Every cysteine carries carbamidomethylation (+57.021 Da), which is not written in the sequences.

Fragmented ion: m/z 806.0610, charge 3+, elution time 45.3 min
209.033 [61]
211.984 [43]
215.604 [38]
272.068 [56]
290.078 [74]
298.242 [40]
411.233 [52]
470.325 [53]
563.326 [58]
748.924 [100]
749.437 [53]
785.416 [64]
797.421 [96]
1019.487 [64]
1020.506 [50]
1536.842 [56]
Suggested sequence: ECVQPGQKPM(+15.99)LIPM(+15.99)PDYRPK [weak, 60%]
Interpreted peaks: 272.068 is b2-H2O+, 290.078 is b2+, 411.233 is int(PGQK), 563.326 is y4+, 1019.487 is y8+

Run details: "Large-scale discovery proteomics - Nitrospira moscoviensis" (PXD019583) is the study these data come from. Sample: Nitrospira moscoviensis. Sample details: run type: fraction series; strain: M-1; genome: NZ_CP011801.1; material: cells; medium: NOB mineral salts medium with nitrite; setting: membrane bioreactor, steady state; extract: soluble protein fraction, high pH reversed-phase fractionated; fraction: high pH fraction 6. The proteins had been digested by trypsin. Spectrometer: Q Exactive.